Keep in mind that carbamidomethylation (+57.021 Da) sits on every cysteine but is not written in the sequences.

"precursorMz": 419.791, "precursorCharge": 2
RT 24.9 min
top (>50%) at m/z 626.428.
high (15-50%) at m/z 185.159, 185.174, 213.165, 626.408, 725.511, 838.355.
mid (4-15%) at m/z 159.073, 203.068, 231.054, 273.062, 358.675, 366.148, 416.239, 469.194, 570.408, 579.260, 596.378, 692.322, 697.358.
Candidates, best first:
- IVGPVLLK	0.90
Formula: C41H75N9O9
Monoisotopic mass: 837.5688 Da
Explained intensity: 56%
Precursor neutral mass: 837.567 Da
Order not fixed by the main ion series: G3-K8
Interpreted peaks:
m/z 626.428: y6
m/z 725.511: y7
m/z 213.165: b2
m/z 185.159: a2

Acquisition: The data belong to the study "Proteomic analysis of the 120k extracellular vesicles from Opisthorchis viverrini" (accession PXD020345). Taxon: Opisthorchis viverrini. Experimental condition: material: 120k extracellular vesicles from adult worm excretory/secretory products; medium: RPMI 1640 with 1% glucose; extract: intravesicular cargo proteins (sonication release); fraction: gel slice 5. Proteins were cut into peptides with trypsin. The mass spectrometer used for acquisition was TripleTOF 6600.